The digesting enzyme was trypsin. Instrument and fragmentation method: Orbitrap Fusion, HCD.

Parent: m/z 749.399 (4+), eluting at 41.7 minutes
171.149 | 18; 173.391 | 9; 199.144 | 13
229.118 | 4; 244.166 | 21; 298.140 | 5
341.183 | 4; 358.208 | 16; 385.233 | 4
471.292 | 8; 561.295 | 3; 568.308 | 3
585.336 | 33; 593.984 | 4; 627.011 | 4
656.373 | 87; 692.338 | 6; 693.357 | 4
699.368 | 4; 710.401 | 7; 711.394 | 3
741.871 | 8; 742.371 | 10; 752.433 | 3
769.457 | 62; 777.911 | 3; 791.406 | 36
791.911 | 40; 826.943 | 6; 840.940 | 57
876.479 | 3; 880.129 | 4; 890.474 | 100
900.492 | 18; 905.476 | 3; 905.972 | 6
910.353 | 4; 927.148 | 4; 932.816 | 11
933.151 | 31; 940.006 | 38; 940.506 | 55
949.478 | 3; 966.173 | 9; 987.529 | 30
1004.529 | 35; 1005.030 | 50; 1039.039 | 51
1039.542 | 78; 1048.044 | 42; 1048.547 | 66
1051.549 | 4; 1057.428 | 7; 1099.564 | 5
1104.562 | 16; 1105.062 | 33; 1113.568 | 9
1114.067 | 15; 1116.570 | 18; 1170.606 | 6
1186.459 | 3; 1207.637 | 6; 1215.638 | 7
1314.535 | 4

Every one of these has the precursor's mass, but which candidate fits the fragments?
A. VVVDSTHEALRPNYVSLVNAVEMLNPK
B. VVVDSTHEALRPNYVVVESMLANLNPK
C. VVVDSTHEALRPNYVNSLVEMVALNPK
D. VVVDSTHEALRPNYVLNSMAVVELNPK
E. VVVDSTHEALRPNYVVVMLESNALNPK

Answer: B (VVVDSTHEALRPNYVVVESMLANLNPK).

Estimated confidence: 0.99
Marked peaks: y2 at 244.166, y3 at 358.208, y4 at 471.292, y5 at 585.336, y6 at 656.373, y7 at 769.457, y7^2 at 385.233, y8 at 900.492, y9 at 987.529, y10 at 1116.570, y11 at 1215.638, y25^3 at 932.816, b2 at 199.144, b10 at 1051.549, b11 at 1207.637, b14^2 at 791.406, b15^2 at 840.940, b16^2 at 890.474, b16^3 at 593.984, b17^2 at 940.006, b17^3 at 627.011, b18^2 at 1004.529, b19^2 at 1048.044, b20^2 at 1113.568, y3-NH3 at 341.183, y5-NH3 at 568.308, y7-NH3 at 752.433, b19-H2O^2 at 1039.039, b20-H2O^2 at 1104.562, b20-NH3^2 at 1105.062, a2 at 171.149, int(VE) at 229.118, b14^2 M+1 at 791.911, y25^3 M+1 at 933.151, b17^2 M+1 at 940.506, b18^2 M+1 at 1005.030, b19-H2O^2 M+1 at 1039.542, b19^2 M+1 at 1048.547, b20^2 M+1 at 1114.067